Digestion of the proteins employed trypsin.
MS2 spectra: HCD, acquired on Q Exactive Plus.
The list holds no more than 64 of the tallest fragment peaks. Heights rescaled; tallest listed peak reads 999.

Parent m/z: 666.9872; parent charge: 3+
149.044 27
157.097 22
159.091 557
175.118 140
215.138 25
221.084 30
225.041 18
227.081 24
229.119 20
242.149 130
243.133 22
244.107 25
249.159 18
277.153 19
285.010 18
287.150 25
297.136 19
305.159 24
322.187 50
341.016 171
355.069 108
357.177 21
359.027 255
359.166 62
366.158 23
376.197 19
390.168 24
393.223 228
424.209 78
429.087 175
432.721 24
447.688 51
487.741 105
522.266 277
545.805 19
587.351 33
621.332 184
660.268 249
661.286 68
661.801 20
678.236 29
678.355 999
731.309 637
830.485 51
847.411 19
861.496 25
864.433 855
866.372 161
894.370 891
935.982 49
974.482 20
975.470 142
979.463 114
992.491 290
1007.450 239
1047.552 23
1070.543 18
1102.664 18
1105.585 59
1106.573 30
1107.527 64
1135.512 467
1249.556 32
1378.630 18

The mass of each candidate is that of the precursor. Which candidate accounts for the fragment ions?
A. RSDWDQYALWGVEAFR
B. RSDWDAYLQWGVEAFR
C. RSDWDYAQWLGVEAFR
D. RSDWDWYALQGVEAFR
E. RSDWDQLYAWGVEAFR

RSDWDAYLQWGVEAFR, option B. Number of matched b and y ions: 12 for A, 18 for B, 12 for C, 9 for D and 12 for E.

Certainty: near certain, 99%
Annotation: 678.355 [y6+]; 894.370 [b7+]; 864.433 [y7+]; 731.309 [b6+]; 159.091 [imm W]; 1135.512 [b9+]; 992.491 [y8+]; 522.266 [y4+]; 660.268 [b5+]; 1007.450 [b8+]; 393.223 [y3+]; 621.332 [y5+]; 866.372 [a7+]; 975.470 [y8-NH3+]; 175.118 [y1+]; 242.149 [int(LQ)]; 979.463 [a8+]; 487.741 [y8-H2O++]; 424.209 [y7-NH3++]; 359.166 [b3+]; 1105.585 [y9+]; 447.688 [b7++]; 322.187 [y2+]; 244.107 [int(WG)]; 432.721 [y7++]; 305.159 [y2-NH3+]; 366.158 [b6++]; 157.097 [int(GV)]; 357.177 [int(GVEA)]; 974.482 [y8-H2O+]; 229.119 [int(VE)]; 847.411 [y7-NH3+]; 376.197 [y3-NH3+]; 277.153 [int(YL)]; 249.159 [int(YL-CO)]